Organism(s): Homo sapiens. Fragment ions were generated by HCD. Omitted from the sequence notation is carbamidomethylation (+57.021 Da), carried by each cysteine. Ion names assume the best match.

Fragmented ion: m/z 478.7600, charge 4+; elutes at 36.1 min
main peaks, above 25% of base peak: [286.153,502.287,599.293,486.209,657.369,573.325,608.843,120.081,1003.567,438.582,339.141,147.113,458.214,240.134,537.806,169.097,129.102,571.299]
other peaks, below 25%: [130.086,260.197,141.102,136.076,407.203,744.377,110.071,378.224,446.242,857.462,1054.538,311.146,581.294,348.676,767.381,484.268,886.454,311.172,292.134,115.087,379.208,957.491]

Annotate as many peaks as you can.
147.113 is y1 +K, 260.197 is y2 +L, 1003.567 is y8, 502.287 is y8++, 537.806 is y9++ +A, 573.325 is y10++ +A, 608.843 is y11++ +A, 657.369 is y12++ +P, 438.582 is y12+++, 339.141 is b4, 486.209 is b5 +F, 599.293 is b6 +I, 348.676 is b7++ +P, 767.381 is b8 +A, 129.102 is y1-H2O, 130.086 is y1-NH3, 311.146 is a4, 458.214 is a5, 571.299 is a6, 141.102 is int(PA-CO), 169.097 is int(PA), 240.134 is int(PAA), 311.172 is int(PAAA), 744.377 is int(PQRQAY), 110.071 is imm. H, 120.081 is imm. F, 136.076 is imm. Y

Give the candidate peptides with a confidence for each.
SGGHFIPAAAPQRQAYLK (secure)

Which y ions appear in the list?
y1, y2, y8, y9, y10, y11 and y12.